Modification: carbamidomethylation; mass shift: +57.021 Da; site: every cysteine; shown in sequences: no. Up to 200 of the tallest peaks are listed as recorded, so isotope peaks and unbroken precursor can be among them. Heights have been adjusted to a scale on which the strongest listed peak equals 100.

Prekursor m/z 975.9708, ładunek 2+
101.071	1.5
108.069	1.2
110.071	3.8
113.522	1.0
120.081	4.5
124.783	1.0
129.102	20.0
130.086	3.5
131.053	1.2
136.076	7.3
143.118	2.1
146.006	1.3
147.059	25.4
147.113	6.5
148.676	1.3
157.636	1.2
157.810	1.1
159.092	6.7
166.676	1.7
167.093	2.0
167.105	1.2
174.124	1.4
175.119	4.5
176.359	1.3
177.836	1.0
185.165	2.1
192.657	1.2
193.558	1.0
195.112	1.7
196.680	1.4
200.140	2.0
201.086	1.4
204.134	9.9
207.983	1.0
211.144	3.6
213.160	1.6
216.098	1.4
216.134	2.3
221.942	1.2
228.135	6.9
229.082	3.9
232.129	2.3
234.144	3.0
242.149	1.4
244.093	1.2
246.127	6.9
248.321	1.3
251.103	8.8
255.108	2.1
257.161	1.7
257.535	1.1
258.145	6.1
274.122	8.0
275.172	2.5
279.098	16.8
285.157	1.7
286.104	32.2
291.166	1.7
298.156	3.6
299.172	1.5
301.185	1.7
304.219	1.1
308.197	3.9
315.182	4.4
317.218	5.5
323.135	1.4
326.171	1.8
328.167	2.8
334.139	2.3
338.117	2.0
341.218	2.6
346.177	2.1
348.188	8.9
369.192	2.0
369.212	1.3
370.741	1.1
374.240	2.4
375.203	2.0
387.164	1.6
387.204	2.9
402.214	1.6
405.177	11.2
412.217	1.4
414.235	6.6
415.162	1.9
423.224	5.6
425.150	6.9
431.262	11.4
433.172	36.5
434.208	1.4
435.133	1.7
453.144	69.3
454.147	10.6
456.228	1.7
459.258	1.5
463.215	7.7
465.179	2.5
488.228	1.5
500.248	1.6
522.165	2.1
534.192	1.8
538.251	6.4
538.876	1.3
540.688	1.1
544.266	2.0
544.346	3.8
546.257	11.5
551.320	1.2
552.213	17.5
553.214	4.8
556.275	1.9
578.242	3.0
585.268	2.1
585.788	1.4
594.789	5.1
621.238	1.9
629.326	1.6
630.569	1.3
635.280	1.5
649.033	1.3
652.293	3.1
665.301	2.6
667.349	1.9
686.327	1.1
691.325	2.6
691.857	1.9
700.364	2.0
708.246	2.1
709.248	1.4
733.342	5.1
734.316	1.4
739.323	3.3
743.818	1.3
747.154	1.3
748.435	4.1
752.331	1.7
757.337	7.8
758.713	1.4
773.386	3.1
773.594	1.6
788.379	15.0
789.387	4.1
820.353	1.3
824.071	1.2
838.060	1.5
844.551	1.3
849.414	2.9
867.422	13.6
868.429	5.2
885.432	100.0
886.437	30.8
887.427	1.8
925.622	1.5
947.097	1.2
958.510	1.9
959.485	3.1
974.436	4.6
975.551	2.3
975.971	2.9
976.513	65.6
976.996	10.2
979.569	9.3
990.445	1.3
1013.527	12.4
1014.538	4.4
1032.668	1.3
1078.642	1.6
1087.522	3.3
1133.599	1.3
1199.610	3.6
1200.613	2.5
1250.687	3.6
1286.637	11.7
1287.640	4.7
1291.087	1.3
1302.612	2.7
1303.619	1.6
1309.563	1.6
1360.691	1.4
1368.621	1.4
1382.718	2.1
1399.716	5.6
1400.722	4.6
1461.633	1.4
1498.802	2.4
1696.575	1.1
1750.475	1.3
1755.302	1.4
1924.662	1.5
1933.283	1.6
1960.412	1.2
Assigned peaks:
m/z 129.102: y1-H2O
m/z 130.086: y1-NH3
m/z 136.076: Y immonium
m/z 147.113: y1
m/z 159.092: W immonium
m/z 185.165: int. VI-CO
m/z 195.112: int. PP
m/z 211.144: int. PL
m/z 213.160: int. VI
m/z 216.134: y2-H2O
m/z 234.144: y2
m/z 291.166: y3
m/z 308.197: int. PPL
m/z 315.182: int. WK
m/z 326.171: int. PLD
m/z 348.188: y4
m/z 369.192: int. ISW-H2O
m/z 387.204: int. ISW
m/z 402.214: int. SWK
m/z 423.224: int. PPLD
m/z 425.150: a3
m/z 435.133: b3-H2O
m/z 453.144: b3
m/z 454.147: b3 M+1
m/z 463.215: y5
m/z 538.251: int. PPLDD
m/z 552.213: b4
m/z 553.214: b4 M+1
m/z 578.242: y6
m/z 665.301: b5
m/z 691.325: y7
m/z 691.857: y13-NH3++
m/z 700.364: y13++
m/z 734.316: b6-H2O
m/z 752.331: b6
m/z 788.379: y8
m/z 789.387: y8 M+1
m/z 867.422: y9-H2O
m/z 868.429: y9-H2O M+1
m/z 885.432: y9
m/z 886.437: y9 M+1
m/z 975.971: parent++
m/z 1013.527: y10
m/z 1014.538: y10 M+1
m/z 1199.610: y11
m/z 1200.613: y11 M+1
m/z 1286.637: y12
m/z 1287.640: y12 M+1
m/z 1399.716: y13
m/z 1400.722: y13 M+1
m/z 1498.802: y14
Top hit: (+43.01)-DYMVISWKPPLDDGGSK
How sure: near certain
Calculated monoisotopic mass: 1949.9193 Da
Share of listed intensity explained: 46%
Organism: Homo sapiens

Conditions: The sample originates from Homo sapiens. Experimental condition: clinical group: histologically normal; time: adult; material: heart; extract: SDS-PAGE gel protein fractionation; method: gel fractionation, LTQ Orbitrap Velos; fraction: 01. The proteins were cleaved with trypsin. MS2 fragmentation method: HCD.